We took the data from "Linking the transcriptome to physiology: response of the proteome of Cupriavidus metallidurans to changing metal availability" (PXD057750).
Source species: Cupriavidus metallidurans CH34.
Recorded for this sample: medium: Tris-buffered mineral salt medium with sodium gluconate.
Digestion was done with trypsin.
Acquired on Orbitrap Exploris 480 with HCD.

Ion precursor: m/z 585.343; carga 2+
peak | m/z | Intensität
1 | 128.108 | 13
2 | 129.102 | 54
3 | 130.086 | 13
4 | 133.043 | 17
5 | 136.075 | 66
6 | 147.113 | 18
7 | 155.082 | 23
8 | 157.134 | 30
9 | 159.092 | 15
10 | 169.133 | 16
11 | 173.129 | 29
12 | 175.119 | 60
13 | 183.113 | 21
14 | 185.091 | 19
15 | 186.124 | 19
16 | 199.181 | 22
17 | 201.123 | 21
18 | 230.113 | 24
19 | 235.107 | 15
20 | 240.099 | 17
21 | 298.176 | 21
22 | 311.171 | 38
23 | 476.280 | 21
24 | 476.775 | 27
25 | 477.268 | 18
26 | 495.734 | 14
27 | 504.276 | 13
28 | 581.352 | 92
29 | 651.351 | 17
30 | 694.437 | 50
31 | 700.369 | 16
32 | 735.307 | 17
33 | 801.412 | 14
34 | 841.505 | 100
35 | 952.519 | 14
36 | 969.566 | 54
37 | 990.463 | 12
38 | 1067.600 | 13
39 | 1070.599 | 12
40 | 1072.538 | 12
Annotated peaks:
ion	m/z
y1	175.119
y5	581.352
y6	694.437
y7	841.505
y8	969.566
y9	1070.599
b2	201.123
y8-NH3^2+	476.775
b2-H2O	183.113
b3-H2O	311.171
a2	173.129
int TQ	230.113
Potential peptides:
1. VTQFLGHIVR (confident, 99%)
Modifications: none
Calculated monoisotopic mass: 1168.6717 Da
Bonds covered: 6 of 9
Neutral mass: 1168.671 Da
Order taken from the database: G6-V9